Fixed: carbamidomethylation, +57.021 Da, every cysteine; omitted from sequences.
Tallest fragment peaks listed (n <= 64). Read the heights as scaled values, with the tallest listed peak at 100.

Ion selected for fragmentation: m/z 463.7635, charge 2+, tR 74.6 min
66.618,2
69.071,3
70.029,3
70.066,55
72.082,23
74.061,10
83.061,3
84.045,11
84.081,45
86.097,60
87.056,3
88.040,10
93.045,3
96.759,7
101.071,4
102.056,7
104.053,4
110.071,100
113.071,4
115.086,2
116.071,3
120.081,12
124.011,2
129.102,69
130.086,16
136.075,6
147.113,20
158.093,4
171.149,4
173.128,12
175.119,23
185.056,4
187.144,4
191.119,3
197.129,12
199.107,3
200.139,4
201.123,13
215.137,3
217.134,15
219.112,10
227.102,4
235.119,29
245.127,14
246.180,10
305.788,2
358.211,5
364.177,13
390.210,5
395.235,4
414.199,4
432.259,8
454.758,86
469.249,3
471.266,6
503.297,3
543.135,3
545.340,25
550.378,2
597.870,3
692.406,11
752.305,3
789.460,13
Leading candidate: HPFLVASR
Certainty: 0.98
Modified residues: none
Molecular formula: C43H67N13O10
Precursor mass error: -1.0 ppm
Order not shown by the fragments: V5-S7
What each peak is:
ion	m/z
imm(H)	110.071
precursor-H2O++	454.758
imm(L/I)	86.097
imm(P)	70.066
b2	235.119
y5	545.340
y1	175.119
imm(V)	72.082
y2-NH3	245.127
b3-H2O	364.177
y7	789.460
imm(F)	120.081
y6	692.406
y4	432.259
int(PFL)	358.211
y7++	395.235
y1-NH3	158.093

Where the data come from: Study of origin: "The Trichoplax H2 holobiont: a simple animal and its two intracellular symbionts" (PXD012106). The biological material was derived from Trichoplax sp. H2. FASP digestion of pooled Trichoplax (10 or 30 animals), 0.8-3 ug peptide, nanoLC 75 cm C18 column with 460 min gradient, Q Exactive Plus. The enzyme used for digestion was trypsin. Fragmentation method: HCD.